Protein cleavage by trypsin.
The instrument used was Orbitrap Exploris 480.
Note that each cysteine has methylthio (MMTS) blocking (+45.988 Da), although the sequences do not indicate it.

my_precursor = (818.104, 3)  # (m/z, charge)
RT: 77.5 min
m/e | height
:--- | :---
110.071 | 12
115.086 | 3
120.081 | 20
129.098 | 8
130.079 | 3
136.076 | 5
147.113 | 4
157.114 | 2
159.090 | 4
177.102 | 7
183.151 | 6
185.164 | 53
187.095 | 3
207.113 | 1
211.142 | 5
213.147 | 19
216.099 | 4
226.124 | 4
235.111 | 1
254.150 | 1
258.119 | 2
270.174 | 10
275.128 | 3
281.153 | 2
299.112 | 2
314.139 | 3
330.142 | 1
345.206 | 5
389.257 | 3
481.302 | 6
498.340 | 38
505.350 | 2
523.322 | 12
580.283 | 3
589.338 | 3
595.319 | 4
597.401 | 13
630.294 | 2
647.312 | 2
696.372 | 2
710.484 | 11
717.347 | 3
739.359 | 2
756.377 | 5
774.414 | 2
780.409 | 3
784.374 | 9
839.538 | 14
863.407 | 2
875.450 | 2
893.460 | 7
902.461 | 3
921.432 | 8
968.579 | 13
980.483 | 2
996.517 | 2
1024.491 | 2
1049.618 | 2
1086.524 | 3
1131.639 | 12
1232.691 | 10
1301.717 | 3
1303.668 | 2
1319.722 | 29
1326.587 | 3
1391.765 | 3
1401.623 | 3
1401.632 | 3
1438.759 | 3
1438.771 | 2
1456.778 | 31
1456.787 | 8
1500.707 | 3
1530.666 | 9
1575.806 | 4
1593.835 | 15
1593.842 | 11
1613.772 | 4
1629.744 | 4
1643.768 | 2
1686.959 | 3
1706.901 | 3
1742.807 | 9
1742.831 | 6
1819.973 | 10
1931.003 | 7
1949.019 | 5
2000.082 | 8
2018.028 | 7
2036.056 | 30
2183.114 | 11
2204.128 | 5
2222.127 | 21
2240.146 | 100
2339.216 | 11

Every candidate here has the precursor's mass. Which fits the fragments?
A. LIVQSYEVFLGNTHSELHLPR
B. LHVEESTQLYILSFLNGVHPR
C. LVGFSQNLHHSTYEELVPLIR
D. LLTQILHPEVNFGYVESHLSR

C, namely LVGFSQNLHHSTYEELVPLIR.

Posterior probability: 99%
Peak annotations: 498.340: y4, 597.401: y5, 710.484: y6, 839.538: y7, 968.579: y8, 1131.639: y9, 1232.691: y10, 1319.722: y11, 1456.778: y12, 1593.835: y13, 1706.901: y14, 1949.019: y16, 2036.056: y17, 2183.114: y18, 2240.146: y19, 2339.216: y20, 780.409: y20^3, 996.517: b9, 1613.772: b14, 1742.807: b15, 1301.717: y11-H2O, 1438.771: y12-H2O, 1575.806: y13-H2O, 902.461: y15-NH3^2, 1931.003: y16-H2O, 2018.028: y17-H2O, 2222.127: y19-H2O, 1303.668: b12-H2O, 863.407: b15-NH3^2, 185.164: a2, 211.142: int PL, 216.099: int SQ, 330.142: int SQN, 110.071: imm. H, 120.081: imm. F, 136.076: imm. Y